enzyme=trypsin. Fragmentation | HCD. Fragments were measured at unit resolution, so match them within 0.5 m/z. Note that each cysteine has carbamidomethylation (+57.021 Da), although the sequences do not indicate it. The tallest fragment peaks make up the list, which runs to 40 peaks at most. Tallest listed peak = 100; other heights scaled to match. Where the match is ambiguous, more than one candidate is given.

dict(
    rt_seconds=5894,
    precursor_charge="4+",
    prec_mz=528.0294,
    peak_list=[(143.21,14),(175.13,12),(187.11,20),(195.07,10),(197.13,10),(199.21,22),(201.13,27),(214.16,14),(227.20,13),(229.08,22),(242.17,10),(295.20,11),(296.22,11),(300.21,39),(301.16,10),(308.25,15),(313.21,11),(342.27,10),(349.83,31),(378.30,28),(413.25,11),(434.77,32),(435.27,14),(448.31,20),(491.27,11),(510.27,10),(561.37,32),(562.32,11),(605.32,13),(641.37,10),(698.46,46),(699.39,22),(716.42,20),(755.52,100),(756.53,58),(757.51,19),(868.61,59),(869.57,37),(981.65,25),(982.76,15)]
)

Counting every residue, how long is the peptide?
Peptide length = 19 residues.

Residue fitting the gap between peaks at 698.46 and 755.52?
The gap amounts to 57.06; the matching residue is glycine (G) at residue mass 57.02.

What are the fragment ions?
- y1, 175.13
- a2, 214.16
- b2, 242.17
- b3-H2O, 295.20
- b3-NH3, 296.22
- b3, 313.21
- y5^2, 349.83
- y6^2, 378.30
- y7^2, 434.77
- y3, 448.31
- y4, 561.37
- y4 isotope, 562.32
- y10^2, 605.32
- y5, 698.46
- b7, 716.42
- y6, 755.52
- y6 isotope, 756.53
- y7, 868.61
- y7 isotope, 869.57
- y8, 981.65
- y8 isotope, 982.76

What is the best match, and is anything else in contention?
QLACGEGLADLIIGHLCIR
Certainty: 0.99